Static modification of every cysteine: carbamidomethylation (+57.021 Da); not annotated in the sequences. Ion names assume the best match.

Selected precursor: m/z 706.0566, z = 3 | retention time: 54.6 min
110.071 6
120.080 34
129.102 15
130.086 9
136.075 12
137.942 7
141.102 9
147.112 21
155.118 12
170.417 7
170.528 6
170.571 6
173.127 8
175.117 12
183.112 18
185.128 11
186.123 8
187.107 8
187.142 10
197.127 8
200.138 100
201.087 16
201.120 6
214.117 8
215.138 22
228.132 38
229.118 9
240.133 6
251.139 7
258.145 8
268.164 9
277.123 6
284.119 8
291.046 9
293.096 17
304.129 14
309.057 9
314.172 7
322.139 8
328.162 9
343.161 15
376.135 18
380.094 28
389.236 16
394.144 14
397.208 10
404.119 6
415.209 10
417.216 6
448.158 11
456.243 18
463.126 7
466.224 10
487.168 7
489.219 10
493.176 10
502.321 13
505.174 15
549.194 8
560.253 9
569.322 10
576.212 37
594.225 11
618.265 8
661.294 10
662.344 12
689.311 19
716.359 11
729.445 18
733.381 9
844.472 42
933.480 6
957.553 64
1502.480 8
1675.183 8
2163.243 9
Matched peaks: 200.138 [a2], 957.553 [y8], 844.472 [y7], 228.132 [b2], 120.080 [imm(F)], 147.112 [y1], 729.445 [y6], 456.243 [int(IDVQ)], 389.236 [y3], 343.161 [int(DVQ)], 129.102 [y1-H2O], 304.129 [int(SSF-H2O)], 502.321 [y4], 662.344 [b6], 716.359 [b7-NH3], 130.086 [y1-NH3], 328.162 [int(VNN)], 733.381 [b7], 258.145 [y2-H2O], 322.139 [int(SSF)]
Rank 1: NISSFLAVNNVIDVQILEK
Reliability: almost certain, 99%
Elemental formula: C95H158N24O30
Share of listed intensity explained: 44%
Backbone bonds with an ion: 9 of 18
Precursor neutral mass: 2115.148 Da
Residues whose order the peaks leave open: N1-I2, S3-L6, V8-V11, V14-Q15, L17-E18

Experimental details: The digest was prepared with trypsin. MS instrument: Orbitrap Exploris 480 | fragmentation: HCD.